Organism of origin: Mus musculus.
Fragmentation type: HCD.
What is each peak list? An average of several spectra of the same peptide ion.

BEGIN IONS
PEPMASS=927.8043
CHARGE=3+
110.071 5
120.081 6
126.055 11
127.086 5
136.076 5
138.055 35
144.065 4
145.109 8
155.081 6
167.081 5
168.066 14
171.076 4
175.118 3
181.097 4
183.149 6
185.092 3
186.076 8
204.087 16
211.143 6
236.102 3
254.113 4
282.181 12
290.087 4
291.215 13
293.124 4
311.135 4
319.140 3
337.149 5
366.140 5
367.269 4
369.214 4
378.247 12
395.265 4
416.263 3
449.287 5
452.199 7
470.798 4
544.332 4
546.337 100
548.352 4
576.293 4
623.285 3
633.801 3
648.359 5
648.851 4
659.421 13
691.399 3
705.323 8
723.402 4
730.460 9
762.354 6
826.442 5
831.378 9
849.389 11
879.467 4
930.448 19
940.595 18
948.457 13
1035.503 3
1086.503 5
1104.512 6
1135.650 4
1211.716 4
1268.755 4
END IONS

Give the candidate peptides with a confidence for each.
[iTRAQ4plex]-LSAC[Carbamidomethyl]EGSVSS[Phospho]PTLGPSSPLAIPASK[iTRAQ4plex]
Estimated confidence: very likely

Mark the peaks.
127.086 internal GP-CO; 145.109 tag ion; 155.081 internal GP; 167.081 internal PS-H2O; 183.149 internal PL-CO; 185.092 internal PS; 211.143 internal PL; 282.181 internal PLA; 291.215 y(1); 369.214 internal PTLG; 378.247 y(2); 395.265 internal PLAI; 416.263 b(3); 449.287 y(3); 470.798 y(8)++; 546.337 y(4); 576.293 b(4); 659.421 y(5); 730.460 y(6); 762.354 b(6); 831.378 b(7)-H2O; 849.389 b(7); 930.448 b(8)-H2O; 940.595 y(8); 948.457 b(8); 1104.512 b(10)-H3PO4; 1211.716 y(11)

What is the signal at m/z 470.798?
m/z 470.798 = y(8)++; the last 8 residues (PLAIPASK), charge 2+.